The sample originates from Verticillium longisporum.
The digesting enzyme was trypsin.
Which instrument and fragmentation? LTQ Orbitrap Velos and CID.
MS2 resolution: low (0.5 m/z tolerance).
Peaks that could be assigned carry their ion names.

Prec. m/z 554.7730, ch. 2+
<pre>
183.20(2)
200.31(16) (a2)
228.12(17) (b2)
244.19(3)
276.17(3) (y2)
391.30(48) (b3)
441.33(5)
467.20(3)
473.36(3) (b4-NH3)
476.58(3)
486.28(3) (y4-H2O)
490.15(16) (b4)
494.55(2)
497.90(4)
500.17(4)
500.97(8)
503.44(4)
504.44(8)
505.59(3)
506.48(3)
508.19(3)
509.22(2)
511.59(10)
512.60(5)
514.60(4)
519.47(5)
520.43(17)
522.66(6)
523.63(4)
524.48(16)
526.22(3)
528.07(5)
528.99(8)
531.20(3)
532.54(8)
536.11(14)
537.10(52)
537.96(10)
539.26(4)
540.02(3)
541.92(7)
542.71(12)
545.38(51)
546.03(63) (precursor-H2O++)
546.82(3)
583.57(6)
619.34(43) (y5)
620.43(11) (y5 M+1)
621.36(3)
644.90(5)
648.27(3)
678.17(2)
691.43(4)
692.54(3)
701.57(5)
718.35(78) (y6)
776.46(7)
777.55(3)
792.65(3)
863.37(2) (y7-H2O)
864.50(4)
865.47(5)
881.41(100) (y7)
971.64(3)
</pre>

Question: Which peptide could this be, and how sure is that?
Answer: NLYVDNNTR
Confidence: 99%

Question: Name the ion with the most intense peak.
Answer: At m/z 881.41: y7, corresponding to the last 7 residues (YVDNNTR), charge 1+.